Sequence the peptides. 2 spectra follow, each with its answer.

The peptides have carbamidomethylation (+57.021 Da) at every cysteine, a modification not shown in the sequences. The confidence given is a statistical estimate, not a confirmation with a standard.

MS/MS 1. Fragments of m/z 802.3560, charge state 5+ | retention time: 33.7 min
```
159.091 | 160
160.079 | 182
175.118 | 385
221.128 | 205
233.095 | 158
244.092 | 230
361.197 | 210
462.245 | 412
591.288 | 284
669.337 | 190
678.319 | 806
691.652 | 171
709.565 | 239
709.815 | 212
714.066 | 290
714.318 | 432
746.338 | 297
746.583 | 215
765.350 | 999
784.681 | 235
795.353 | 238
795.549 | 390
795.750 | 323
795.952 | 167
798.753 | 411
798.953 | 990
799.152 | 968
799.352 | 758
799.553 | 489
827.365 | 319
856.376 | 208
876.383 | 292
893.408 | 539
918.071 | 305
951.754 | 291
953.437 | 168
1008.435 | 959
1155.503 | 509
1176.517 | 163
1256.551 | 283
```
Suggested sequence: MTVSHLWFDNHIHTADTTEDQSGQTFDQSSETWR (99%)
Peaks accounted for:
```
159.091 | 160 "immonium W"
160.079 | 182 "?"
175.118 | 385 "y1"
221.128 | 205 "?"
233.095 | 158 "b2"
244.092 | 230 "int. DQ"
361.197 | 210 "y2"
462.245 | 412 "y3"
591.288 | 284 "y4"
669.337 | 190 "b6"
678.319 | 806 "y5"
691.652 | 171 "?"
709.565 | 239 "?"
709.815 | 212 "?"
714.066 | 290 "?"
714.318 | 432 "?"
746.338 | 297 "b19³⁺"
746.583 | 215 "?"
765.350 | 999 "y6"
784.681 | 235 "b20³⁺"
795.353 | 238 "?"
795.549 | 390 "?"
795.750 | 323 "?"
795.952 | 167 "?"
798.753 | 411 "p-H2O⁵⁺"
798.953 | 990 "p-NH3⁵⁺"
799.152 | 968 "p-NH3⁵⁺ M+1"
799.352 | 758 "p-NH3⁵⁺ M+2"
799.553 | 489 "p-NH3⁵⁺ M+3"
827.365 | 319 "b21³⁺"
856.376 | 208 "b22³⁺"
876.383 | 292 "y7-NH3"
893.408 | 539 "y7"
918.071 | 305 "b24³⁺"
951.754 | 291 "b25³⁺"
953.437 | 168 "b16²⁺"
1008.435 | 959 "y8"
1155.503 | 509 "y9"
1176.517 | 163 "b20²⁺"
1256.551 | 283 "y10"
```

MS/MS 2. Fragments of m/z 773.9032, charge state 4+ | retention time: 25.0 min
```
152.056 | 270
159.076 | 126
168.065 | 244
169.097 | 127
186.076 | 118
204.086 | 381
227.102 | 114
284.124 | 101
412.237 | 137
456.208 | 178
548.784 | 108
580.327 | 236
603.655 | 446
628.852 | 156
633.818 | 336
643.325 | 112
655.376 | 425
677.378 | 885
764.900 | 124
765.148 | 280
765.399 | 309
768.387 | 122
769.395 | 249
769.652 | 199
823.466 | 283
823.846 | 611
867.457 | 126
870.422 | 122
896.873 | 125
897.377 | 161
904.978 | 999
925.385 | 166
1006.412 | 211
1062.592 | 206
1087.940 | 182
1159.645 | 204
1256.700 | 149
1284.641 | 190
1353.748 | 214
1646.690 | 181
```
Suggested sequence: EEGKGPVAVTGASTPEGTAPPPPAAPAPPKGEK (90%)
Peaks accounted for:
```
152.056 | 270 "?"
159.076 | 126 "int. TG"
168.065 | 244 "?"
169.097 | 127 "int. AP"
186.076 | 118 "?"
204.086 | 381 "?"
227.102 | 114 "int. PE"
284.124 | 101 "int. PEG"
412.237 | 137 "y8²⁺"
456.208 | 178 "int. PEGTA"
548.784 | 108 "b12²⁺"
580.327 | 236 "y12²⁺"
603.655 | 446 "y19³⁺"
628.852 | 156 "y13²⁺"
633.818 | 336 "b14-H2O²⁺"
643.325 | 112 "?"
655.376 | 425 "y6"
677.378 | 885 "y14²⁺"
764.900 | 124 "?"
765.148 | 280 "?"
765.399 | 309 "?"
768.387 | 122 "b8"
769.395 | 249 "p-H2O⁴⁺"
769.652 | 199 "p-NH3⁴⁺"
823.466 | 283 "y8"
823.846 | 611 "?"
867.457 | 126 "b9"
870.422 | 122 "b19²⁺"
896.873 | 125 "?"
897.377 | 161 "?"
904.978 | 999 "y19²⁺"
925.385 | 166 "?"
1006.412 | 211 "?"
1062.592 | 206 "y11"
1087.940 | 182 "?"
1159.645 | 204 "y12"
1256.700 | 149 "y13"
1284.641 | 190 "b14"
1353.748 | 214 "y14"
1646.690 | 181 "?"
```

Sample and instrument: The digesting enzyme was trypsin. Fragment ions were generated by HCD.